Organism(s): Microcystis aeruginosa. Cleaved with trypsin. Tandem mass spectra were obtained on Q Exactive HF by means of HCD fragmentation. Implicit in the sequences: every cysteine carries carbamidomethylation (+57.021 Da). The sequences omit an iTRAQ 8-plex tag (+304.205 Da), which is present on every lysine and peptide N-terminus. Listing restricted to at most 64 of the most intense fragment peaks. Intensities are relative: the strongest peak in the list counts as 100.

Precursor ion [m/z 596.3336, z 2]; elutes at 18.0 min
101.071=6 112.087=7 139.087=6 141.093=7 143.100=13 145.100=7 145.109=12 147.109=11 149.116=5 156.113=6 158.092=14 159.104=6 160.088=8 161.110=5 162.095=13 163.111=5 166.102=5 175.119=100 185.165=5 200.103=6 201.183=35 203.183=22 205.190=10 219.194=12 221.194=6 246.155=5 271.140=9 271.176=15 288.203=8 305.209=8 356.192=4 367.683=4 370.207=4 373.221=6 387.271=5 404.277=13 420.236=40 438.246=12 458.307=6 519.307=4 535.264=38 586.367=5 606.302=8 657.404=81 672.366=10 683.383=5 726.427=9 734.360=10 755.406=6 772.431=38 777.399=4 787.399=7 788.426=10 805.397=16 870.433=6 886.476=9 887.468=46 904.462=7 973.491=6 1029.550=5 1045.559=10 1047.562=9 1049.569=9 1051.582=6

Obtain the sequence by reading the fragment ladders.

The precursor ion (m/z 596.3336, charge 2+) has a neutral mass of 1190.653 Da.

y ladder as read from the C-terminus, with water plus a proton (19.018) as the base:
y1 175.119: +156.101 = R
y2 288.203: +113.084 = L/I
y3 387.271: +99.068 = V
y4 458.307: +71.036 = A
y5 586.367: +128.060 = Q
y6 657.404: +71.037 = A
y7 772.431: +115.027 = D
Final y -> MH+: 419.23 = D with the terminal +304.21

For the b series, read from the N-terminus and start from a proton (1.007):
b1 420.236: +419.229 = D with the terminal +304.21
b2 535.264: +115.028 = D
b3 606.302: +71.038 = A
b4 734.360: +128.058 = Q
b5 805.397: +71.037 = A
b6 904.462: +99.065 = V
End of the b ladder to MH+ - H2O: 269.19 = a gap that could be L/I + R

Assigned peptide DDAQAVIR, theoretical mass 1190.656 Da. Caveat: nothing in these steps tells L from I.

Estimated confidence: 99%
Fragment assignments: immonium Q (101.071); immonium R-NH3 (112.087); y1-NH3 (158.092); y1 (175.119); internal AQ (200.103); internal AQA (271.140); y2-NH3 (271.176); y2 (288.203); internal AQAV (370.207); y3 (387.271); b1 (420.236); y4 (458.307); b2 (535.264); y5 (586.367); b3 (606.302); y6 (657.404); b4 (734.360); y7-NH3 (755.406); y7 (772.431); a5 (777.399); b5-H2O (787.399); b5 (805.397); b6 (904.462)